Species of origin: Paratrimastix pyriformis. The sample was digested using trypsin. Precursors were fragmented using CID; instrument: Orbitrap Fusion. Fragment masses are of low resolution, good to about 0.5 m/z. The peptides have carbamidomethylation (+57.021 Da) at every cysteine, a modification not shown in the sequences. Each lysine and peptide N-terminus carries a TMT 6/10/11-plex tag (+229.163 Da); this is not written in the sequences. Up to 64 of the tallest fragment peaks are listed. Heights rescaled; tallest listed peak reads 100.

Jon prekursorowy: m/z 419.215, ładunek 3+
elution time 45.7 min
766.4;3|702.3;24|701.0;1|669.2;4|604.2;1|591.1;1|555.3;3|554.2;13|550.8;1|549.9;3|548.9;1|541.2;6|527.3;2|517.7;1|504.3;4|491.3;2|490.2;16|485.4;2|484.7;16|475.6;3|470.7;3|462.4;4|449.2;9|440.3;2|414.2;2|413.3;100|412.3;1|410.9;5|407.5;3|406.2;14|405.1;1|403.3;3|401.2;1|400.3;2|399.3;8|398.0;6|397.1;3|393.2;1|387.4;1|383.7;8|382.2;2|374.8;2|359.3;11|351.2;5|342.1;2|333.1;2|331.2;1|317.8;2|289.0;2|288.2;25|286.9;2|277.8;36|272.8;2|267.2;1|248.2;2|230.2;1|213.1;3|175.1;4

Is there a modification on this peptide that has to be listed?
The answer is no.

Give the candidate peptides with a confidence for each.
1. EMPDHELR	0.99

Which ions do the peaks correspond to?
175.1 → y1 +R
288.2 → y2 +L
554.2 → y4 +HE
277.8 → y4(2+)
766.4 → y6 +PD
383.7 → y6(2+)
449.2 → y7(2+) +M
359.3 → b1 +E
490.2 → b2 +M
702.3 → b4 +PD
484.7 → b6(2+) +HE
541.2 → b7(2+) +L
399.3 → y3-H2O
413.3 → precursor-H2O(3+)
400.3 → y3-H2O 13C
491.3 → b2 13C
555.3 → y4 13C

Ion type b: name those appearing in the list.
b1, b2, b4, b6 and b7.